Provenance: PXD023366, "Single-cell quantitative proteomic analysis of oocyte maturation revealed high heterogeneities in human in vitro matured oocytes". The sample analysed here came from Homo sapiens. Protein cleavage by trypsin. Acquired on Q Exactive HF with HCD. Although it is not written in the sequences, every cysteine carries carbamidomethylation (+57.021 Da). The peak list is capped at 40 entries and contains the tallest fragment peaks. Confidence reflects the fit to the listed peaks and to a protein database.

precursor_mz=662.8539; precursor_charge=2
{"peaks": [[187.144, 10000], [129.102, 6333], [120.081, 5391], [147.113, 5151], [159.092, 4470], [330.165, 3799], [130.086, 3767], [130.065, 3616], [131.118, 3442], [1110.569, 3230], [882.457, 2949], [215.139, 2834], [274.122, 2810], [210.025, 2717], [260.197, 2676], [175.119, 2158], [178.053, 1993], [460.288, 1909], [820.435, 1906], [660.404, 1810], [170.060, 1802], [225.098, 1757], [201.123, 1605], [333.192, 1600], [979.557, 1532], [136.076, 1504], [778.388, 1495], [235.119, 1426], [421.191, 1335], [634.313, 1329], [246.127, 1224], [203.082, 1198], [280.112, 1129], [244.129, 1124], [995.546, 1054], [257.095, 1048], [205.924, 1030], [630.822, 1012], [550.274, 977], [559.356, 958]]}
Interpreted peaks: 129.102 is y1-H2O, 130.086 is y1-NH3, 147.113 is y1, 159.092 is immonium W, 187.144 is a2, 215.139 is b2, 330.165 is b3, 333.192 is y2, 882.457 is y7, 995.546 is y8, 1110.569 is y9
Sequence: TLDLGQNHLWK 99%
Mods: none
Error: -0.2 ppm
Intensity explained: 46%
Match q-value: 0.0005
Species: Homo sapiens
Measured neutral mass: 1323.693 Da
Stretches of unproven order: T1-L2, G5-L9